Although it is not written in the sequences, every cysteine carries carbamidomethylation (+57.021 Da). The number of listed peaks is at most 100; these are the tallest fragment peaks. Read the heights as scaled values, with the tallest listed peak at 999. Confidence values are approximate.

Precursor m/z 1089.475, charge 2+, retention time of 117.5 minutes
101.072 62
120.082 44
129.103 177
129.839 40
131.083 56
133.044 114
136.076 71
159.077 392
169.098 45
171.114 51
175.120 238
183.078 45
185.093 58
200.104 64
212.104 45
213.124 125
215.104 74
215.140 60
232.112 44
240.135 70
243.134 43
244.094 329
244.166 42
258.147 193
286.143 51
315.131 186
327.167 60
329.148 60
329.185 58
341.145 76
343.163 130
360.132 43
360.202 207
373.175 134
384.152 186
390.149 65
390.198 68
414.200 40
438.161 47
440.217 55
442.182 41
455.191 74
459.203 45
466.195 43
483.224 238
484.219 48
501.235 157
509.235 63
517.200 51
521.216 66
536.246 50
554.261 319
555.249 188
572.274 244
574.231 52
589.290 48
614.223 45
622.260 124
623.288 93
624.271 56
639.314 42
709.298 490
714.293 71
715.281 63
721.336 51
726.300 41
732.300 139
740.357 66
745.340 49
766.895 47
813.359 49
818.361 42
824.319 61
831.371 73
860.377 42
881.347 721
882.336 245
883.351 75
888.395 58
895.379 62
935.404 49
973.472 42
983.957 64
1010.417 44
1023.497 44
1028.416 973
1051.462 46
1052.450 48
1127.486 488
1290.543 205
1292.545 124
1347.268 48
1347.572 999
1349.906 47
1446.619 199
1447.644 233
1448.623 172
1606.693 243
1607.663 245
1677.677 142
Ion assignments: 175.120 = y_1 +R; 521.216 = y_4 +CGQ[+0.9840]; 622.260 = y_5 +T; 709.298 = y_6 +S; 824.319 = y_7 +D; 881.347 = y_8 +G; 1028.416 = y_9 +F; 1127.486 = y_10 +V; 1290.543 = y_11 +Y; 1347.572 = y_12 +G; 1446.619 = y_13 +V; 1606.693 = y_14 +C; 1677.677 = y_15 +A; 1010.417 = y_18(2+) +VDQ; 159.077 = b_2 +SA; 258.147 = b_3 +V; 373.175 = b_4 +D; 501.235 = b_5 +Q; 572.274 = b_6 +A; 732.300 = b_7 +C; 831.371 = b_8 +V; 888.395 = b_9 +G; 1051.462 = b_10 +Y; 240.135 = b_3-H2O; 483.224 = b_5-H2O; 554.261 = b_6-H2O; 555.249 = b_6-NH3; 714.293 = b_7-H2O; 715.281 = b_7-NH3; 813.359 = b_8-H2O; 131.083 = a_2; 171.114 = internal AV; 200.104 = internal QA; 215.104 = internal VD; 244.094 = internal DQ; 286.143 = internal AVD; 315.131 = internal DQA; 343.163 = internal VDQ; 414.200 = internal AVDQ; 459.203 = internal QACV; 101.072 = imm. Q; 120.082 = imm. F; 133.044 = imm. C(cam); 136.076 = imm. Y
Assignment: SAVDQACVGYVFGDSTCGQ[+0.9840]R
P(correct): 99%
Could also be: none found
Monoisotopic mass: 2176.9154 Da
Intensity explained: 68%
Cleavages seen: 16 of 19
From protein: Sterol carrier protein 2 (SCP2, P22307)
Location: 55-74
Measured neutral mass: 2176.935 Da

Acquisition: The material is from Homo sapiens. Conditions of this sample: method: Q Exactive, LC-MS/MS. Ion dissociation was performed by HCD.